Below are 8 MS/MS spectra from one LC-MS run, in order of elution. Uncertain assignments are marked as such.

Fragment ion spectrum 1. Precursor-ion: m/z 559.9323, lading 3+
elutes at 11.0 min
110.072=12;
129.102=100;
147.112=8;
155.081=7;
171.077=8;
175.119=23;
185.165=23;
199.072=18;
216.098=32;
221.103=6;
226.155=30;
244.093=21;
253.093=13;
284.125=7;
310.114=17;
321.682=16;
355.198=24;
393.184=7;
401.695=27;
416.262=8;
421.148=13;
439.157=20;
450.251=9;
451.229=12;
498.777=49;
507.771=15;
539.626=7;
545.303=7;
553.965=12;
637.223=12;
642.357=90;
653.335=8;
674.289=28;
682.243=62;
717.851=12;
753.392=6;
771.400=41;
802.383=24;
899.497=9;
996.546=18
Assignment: [Carbamidomethyl]-GEEGHDPKEPEQLR
Chance of being right: 70%
Close rivals: -
Marked peaks:
110.072=12 imm. H;
129.102=100 ?;
147.112=8 ?;
155.081=7 ?;
171.077=8 ?;
175.119=23 y1;
185.165=23 ?;
199.072=18 ?;
216.098=32 a2;
221.103=6 ?;
226.155=30 internal PK;
244.093=21 b2;
253.093=13 internal HD;
284.125=7 ?;
310.114=17 internal GHD;
321.682=16 y5 2+;
355.198=24 internal PKE;
393.184=7 ?;
401.695=27 ?;
416.262=8 y3;
421.148=13 ?;
439.157=20 internal EGHD;
450.251=9 y7 2+;
451.229=12 ?;
498.777=49 y8 2+;
507.771=15 ?;
539.626=7 ?;
545.303=7 y4;
553.965=12 ?;
637.223=12 ?;
642.357=90 y5;
653.335=8 y11 2+;
674.289=28 ?;
682.243=62 b6;
717.851=12 y12 2+;
753.392=6 y6-H2O;
771.400=41 y6;
802.383=24 ?;
899.497=9 y7;
996.546=18 y8

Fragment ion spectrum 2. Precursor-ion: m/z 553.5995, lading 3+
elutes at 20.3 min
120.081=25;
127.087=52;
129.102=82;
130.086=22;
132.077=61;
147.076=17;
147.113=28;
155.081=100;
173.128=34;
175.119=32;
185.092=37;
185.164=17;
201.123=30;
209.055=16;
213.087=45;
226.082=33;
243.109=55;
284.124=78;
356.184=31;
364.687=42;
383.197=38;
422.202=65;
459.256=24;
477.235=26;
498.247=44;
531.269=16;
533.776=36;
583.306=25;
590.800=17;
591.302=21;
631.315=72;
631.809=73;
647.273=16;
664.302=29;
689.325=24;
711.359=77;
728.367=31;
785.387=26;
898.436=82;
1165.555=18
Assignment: NQPGPP[Oxidation]GPP[Oxidation]GPP[Oxidation]GSAGAR
Chance of being right: 70%
Close rivals: -
Marked peaks:
120.081=25 ?;
127.087=52 ?;
129.102=82 ?;
130.086=22 ?;
132.077=61 ?;
147.076=17 ?;
147.113=28 ?;
155.081=100 ?;
173.128=34 ?;
175.119=32 y1;
185.092=37 ?;
185.164=17 ?;
201.123=30 ?;
209.055=16 ?;
213.087=45 ?;
226.082=33 b2-NH3;
243.109=55 b2;
284.124=78 ?;
356.184=31 ?;
364.687=42 y8 2+;
383.197=38 ?;
422.202=65 internal PGPP[Oxidation]G;
459.256=24 ?;
477.235=26 ?;
498.247=44 y11 2+;
531.269=16 ?;
533.776=36 ?;
583.306=25 ?;
590.800=17 ?;
591.302=21 ?;
631.315=72 y7;
631.809=73 y14 2+;
647.273=16 b7-NH3;
664.302=29 b7;
689.325=24 ?;
711.359=77 ?;
728.367=31 y8;
785.387=26 y9;
898.436=82 y10;
1165.555=18 y13

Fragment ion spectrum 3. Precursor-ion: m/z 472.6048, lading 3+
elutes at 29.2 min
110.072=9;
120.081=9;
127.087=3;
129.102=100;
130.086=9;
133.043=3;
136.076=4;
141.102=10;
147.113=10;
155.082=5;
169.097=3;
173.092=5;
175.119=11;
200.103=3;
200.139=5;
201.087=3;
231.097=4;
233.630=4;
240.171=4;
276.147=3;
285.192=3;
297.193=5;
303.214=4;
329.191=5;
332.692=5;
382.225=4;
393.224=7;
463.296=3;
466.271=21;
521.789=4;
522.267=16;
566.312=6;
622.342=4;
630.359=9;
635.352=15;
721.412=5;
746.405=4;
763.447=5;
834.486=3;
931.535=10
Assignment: [Carbamidomethyl]-VKAEPAKIEAFR
Chance of being right: 85%
Close rivals: -
Modifications: carbamidomethylation on the N-terminus
Mass error: -0.5 ppm
Bond coverage: 9 of 11
Organism: Homo sapiens
Marked peaks:
110.072=9 ?;
120.081=9 imm. F;
127.087=3 ?;
129.102=100 a1;
130.086=9 ?;
133.043=3 ?;
136.076=4 ?;
141.102=10 internal PA-CO;
147.113=10 ?;
155.082=5 ?;
169.097=3 internal PA;
173.092=5 internal AE-CO;
175.119=11 y1;
200.103=3 ?;
200.139=5 internal KA;
201.087=3 internal AE;
231.097=4 ?;
233.630=4 ?;
240.171=4 ?;
276.147=3 ?;
285.192=3 b2;
297.193=5 internal PAK;
303.214=4 ?;
329.191=5 ?;
332.692=5 ?;
382.225=4 y6 2+;
393.224=7 y3;
463.296=3 ?;
466.271=21 y8 2+;
521.789=4 y9-H2O 2+;
522.267=16 y4;
566.312=6 y10 2+;
622.342=4 ?;
630.359=9 y11 2+;
635.352=15 y5;
721.412=5 ?;
746.405=4 ?;
763.447=5 y6;
834.486=3 y7;
931.535=10 y8

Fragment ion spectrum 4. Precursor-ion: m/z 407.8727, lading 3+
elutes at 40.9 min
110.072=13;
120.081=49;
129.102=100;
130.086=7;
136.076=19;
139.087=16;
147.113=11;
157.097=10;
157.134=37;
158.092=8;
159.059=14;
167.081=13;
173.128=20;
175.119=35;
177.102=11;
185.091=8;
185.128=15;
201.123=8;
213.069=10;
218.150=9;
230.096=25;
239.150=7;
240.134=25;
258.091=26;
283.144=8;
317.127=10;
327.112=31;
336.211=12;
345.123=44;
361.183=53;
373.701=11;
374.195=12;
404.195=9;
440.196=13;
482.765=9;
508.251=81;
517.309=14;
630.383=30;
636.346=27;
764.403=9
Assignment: [Delta:H(2)C(2)]-C[Carbamidomethyl]ASLQKFGER
Chance of being right: 45%
Close rivals: [Delta:H(2)C(2)]-C[Carbamidomethyl]ASIQKFGER (45%)
Marked peaks (best match):
110.072=13 ?;
120.081=49 imm. F;
129.102=100 ?;
130.086=7 ?;
136.076=19 ?;
139.087=16 ?;
147.113=11 ?;
157.097=10 ?;
157.134=37 ?;
158.092=8 y1-NH3;
159.059=14 a1;
167.081=13 ?;
173.128=20 internal SL-CO;
175.119=35 y1;
177.102=11 ?;
185.091=8 ?;
185.128=15 ?;
201.123=8 internal SL;
213.069=10 ?;
218.150=9 ?;
230.096=25 a2;
239.150=7 ?;
240.134=25 ?;
258.091=26 b2;
283.144=8 ?;
317.127=10 a3;
327.112=31 b3-H2O;
336.211=12 ?;
345.123=44 b3;
361.183=53 y3;
373.701=11 y6-H2O 2+;
374.195=12 y6-NH3 2+;
404.195=9 ?;
440.196=13 b4-H2O;
482.765=9 y8 2+;
508.251=81 y4;
517.309=14 internal LQKF;
630.383=30 ?;
636.346=27 y5;
764.403=9 y6

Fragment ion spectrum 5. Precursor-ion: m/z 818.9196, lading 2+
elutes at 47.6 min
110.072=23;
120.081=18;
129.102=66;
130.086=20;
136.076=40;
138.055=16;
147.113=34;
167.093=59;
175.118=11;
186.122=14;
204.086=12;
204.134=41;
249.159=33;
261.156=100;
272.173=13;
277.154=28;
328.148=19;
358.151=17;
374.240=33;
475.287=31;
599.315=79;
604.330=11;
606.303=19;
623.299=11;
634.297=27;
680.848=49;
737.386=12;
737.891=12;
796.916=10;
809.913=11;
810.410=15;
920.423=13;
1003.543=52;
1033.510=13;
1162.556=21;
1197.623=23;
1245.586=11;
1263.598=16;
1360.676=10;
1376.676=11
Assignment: YLYH[Carbamidomethyl]GQTLETLGGK
Chance of being right: 75%
Close rivals: -
Marked peaks:
110.072=23 imm. H;
120.081=18 ?;
129.102=66 y1-H2O;
130.086=20 y1-NH3;
136.076=40 imm. Y;
138.055=16 ?;
147.113=34 y1;
167.093=59 ?;
175.118=11 ?;
186.122=14 y2-H2O;
204.086=12 ?;
204.134=41 y2;
249.159=33 a2;
261.156=100 y3;
272.173=13 ?;
277.154=28 b2;
328.148=19 ?;
358.151=17 internal YH[Carbamidomethyl];
374.240=33 y4;
475.287=31 y5;
599.315=79 y11 2+;
604.330=11 y6;
606.303=19 a4;
623.299=11 b10-H2O 2+;
634.297=27 b4;
680.848=49 y12 2+;
737.386=12 y13 2+;
737.891=12 y13 2+ 13C;
796.916=10 ?;
809.913=11 precursor-H2O 2+;
810.410=15 precursor-NH3 2+;
920.423=13 b7;
1003.543=52 y10;
1033.510=13 b8;
1162.556=21 b9;
1197.623=23 y11;
1245.586=11 b10-H2O;
1263.598=16 b10;
1360.676=10 y12;
1376.676=11 b11

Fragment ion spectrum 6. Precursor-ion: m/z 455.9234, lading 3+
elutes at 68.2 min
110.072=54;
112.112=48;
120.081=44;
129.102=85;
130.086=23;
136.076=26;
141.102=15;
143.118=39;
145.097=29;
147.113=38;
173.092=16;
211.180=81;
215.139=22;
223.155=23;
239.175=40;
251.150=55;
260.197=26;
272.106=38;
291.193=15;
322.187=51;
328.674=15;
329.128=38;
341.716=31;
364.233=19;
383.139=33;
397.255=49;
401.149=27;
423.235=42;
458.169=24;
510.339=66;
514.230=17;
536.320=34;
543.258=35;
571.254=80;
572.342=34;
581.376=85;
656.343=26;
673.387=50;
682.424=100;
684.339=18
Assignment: C[Pyro-carbamidomethyl]KELGITALHIK
Chance of being right: 75%
Close rivals: -
Marked peaks:
110.072=54 imm. H;
112.112=48 ?;
120.081=44 ?;
129.102=85 y1-H2O;
130.086=23 y1-NH3;
136.076=26 ?;
141.102=15 ?;
143.118=39 ?;
145.097=29 internal TA-CO;
147.113=38 y1;
173.092=16 internal TA;
211.180=81 ?;
215.139=22 internal IT;
223.155=23 internal LH-CO;
239.175=40 ?;
251.150=55 internal LH;
260.197=26 y2;
272.106=38 b2;
291.193=15 y5 2+;
322.187=51 internal ALH;
328.674=15 ?;
329.128=38 ?;
341.716=31 y6 2+;
364.233=19 internal LHI;
383.139=33 b3-H2O;
397.255=49 y3;
401.149=27 b3;
423.235=42 internal TALH;
458.169=24 ?;
510.339=66 y4;
514.230=17 b4;
536.320=34 ?;
543.258=35 a5;
571.254=80 b5;
572.342=34 ?;
581.376=85 y5;
656.343=26 a6;
673.387=50 ?;
682.424=100 y6;
684.339=18 b6

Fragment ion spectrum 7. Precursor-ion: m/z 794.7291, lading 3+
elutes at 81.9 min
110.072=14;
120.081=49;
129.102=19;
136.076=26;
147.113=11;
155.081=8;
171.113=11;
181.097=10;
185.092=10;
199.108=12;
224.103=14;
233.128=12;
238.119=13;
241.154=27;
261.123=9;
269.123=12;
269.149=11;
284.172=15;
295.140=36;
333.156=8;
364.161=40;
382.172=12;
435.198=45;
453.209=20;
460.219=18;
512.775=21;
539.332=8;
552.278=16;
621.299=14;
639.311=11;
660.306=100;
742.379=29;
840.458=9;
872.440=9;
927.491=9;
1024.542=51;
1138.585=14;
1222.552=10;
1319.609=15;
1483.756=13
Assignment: [Delta:H(2)C(2)]-GGPGSAVSPYPTFNPSSDVAALHK
Chance of being right: 90%
Close rivals: -
Modifications: an acetaldehyde adduct on the N-terminus
Mass error: +0.1 ppm
Bond coverage: 14 of 23
Organism: Homo sapiens
Marked peaks:
110.072=14 imm. H;
120.081=49 imm. F;
129.102=19 y1-H2O;
136.076=26 imm. Y;
147.113=11 y1;
155.081=8 internal GP;
171.113=11 internal AV;
181.097=10 internal PT-H2O;
185.092=10 internal SP;
199.108=12 internal PT;
224.103=14 ?;
233.128=12 internal PY-CO;
238.119=13 b3;
241.154=27 ?;
261.123=9 internal PY;
269.123=12 ?;
269.149=11 ?;
284.172=15 y2;
295.140=36 b4;
333.156=8 ?;
364.161=40 b5-H2O;
382.172=12 b5;
435.198=45 b6-H2O;
453.209=20 b6;
460.219=18 internal PTFN;
512.775=21 y10 2+;
539.332=8 y5;
552.278=16 b7;
621.299=14 b8-H2O;
639.311=11 b8;
660.306=100 ?;
742.379=29 y14 2+;
840.458=9 y8;
872.440=9 y16 2+;
927.491=9 y9;
1024.542=51 y10;
1138.585=14 y11;
1222.552=10 ?;
1319.609=15 ?;
1483.756=13 y14

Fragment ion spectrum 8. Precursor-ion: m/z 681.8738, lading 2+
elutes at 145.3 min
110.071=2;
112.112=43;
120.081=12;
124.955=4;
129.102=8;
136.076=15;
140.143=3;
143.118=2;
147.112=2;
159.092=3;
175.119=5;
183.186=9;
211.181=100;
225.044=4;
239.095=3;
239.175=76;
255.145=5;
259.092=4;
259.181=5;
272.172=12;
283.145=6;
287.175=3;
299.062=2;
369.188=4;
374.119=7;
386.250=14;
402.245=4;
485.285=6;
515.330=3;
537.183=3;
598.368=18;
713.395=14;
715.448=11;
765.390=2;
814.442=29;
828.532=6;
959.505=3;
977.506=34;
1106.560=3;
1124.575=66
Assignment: [Delta:H(2)C(2)]-VLFYTDLVNPR
Chance of being right: 75%
Close rivals: -
Marked peaks:
110.071=2 ?;
112.112=43 ?;
120.081=12 imm. F;
124.955=4 ?;
129.102=8 ?;
136.076=15 imm. Y;
140.143=3 ?;
143.118=2 ?;
147.112=2 ?;
159.092=3 ?;
175.119=5 y1;
183.186=9 ?;
211.181=100 a2;
225.044=4 ?;
239.095=3 ?;
239.175=76 b2;
255.145=5 y2-NH3;
259.092=4 ?;
259.181=5 ?;
272.172=12 y2;
283.145=6 ?;
287.175=3 ?;
299.062=2 ?;
369.188=4 y3-NH3;
374.119=7 ?;
386.250=14 ?;
402.245=4 ?;
485.285=6 y4;
515.330=3 ?;
537.183=3 ?;
598.368=18 y5;
713.395=14 y6;
715.448=11 ?;
765.390=2 b6;
814.442=29 y7;
828.532=6 ?;
959.505=3 ?;
977.506=34 y8;
1106.560=3 y9-H2O;
1124.575=66 y9

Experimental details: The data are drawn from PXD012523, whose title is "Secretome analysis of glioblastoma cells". The sample originates from Homo sapiens. Sample conditions: strain: LN308 glioblastoma cell line; material: conditioned medium (secretome); medium: serum-free DMEM; extract: ethanol-precipitated proteins, tryptic digest. The enzyme used for digestion was trypsin. Spectra were acquired by HCD fragmentation; the instrument was Q Exactive.